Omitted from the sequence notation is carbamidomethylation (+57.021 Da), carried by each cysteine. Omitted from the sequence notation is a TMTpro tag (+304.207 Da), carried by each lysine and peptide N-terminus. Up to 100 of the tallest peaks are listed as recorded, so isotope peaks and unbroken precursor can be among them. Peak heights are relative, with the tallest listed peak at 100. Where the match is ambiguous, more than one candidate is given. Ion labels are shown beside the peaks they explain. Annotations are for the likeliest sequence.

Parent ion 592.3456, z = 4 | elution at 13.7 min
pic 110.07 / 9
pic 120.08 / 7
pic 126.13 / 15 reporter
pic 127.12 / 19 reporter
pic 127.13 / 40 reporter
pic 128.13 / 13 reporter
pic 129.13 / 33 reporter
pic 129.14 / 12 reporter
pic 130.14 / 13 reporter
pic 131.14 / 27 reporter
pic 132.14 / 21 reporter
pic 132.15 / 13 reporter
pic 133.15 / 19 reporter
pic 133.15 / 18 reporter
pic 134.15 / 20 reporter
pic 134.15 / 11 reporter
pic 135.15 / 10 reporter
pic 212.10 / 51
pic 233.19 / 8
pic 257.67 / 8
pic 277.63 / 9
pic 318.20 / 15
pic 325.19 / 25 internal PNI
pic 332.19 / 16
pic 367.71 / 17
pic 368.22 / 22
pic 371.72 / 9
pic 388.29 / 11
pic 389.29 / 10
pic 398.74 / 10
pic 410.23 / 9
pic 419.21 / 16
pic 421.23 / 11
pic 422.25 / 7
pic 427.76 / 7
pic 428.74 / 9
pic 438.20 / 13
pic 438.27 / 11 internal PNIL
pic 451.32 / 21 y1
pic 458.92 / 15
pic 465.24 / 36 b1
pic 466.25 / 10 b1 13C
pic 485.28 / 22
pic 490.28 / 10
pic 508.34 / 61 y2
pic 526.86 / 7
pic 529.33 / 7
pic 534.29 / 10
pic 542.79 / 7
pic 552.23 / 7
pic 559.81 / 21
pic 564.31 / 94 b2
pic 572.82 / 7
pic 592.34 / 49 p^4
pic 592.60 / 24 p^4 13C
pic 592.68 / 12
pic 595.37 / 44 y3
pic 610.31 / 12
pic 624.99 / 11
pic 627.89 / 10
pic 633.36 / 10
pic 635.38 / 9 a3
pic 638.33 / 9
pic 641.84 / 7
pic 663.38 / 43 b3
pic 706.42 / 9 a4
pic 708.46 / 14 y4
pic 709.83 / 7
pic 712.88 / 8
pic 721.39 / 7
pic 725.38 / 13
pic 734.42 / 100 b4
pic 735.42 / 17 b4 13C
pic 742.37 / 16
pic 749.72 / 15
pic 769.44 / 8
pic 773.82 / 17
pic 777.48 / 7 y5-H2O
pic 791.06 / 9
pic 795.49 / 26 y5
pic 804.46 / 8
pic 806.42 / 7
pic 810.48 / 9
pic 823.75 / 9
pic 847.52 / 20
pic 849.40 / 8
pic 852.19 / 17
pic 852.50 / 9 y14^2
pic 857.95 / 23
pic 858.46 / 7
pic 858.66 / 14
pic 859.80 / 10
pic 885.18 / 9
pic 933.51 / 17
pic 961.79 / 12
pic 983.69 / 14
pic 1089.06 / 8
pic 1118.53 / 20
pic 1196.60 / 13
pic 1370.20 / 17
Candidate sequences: {"CVVALATDPNILSLSGK": "confident, 99%"}
PTMs: only the fixed ones
Calculated mass: 2365.3536 Da
Intensity explained: 53%
Bond coverage: 9 of 16
From protein: Dehydrogenase/reductase SDR family member 1 (DHRS1, Q96LJ7)
Position in protein: 235-251

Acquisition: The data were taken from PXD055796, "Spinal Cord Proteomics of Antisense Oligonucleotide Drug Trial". Sample species: Homo sapiens. The sample: run type: fraction series; material: spinal cord tissue; extract: high-pH reversed-phase peptide fraction; fraction: 24. Proteolysis was carried out with trypsin. Acquisition details: instrument Orbitrap Astral, fragmentation HCD.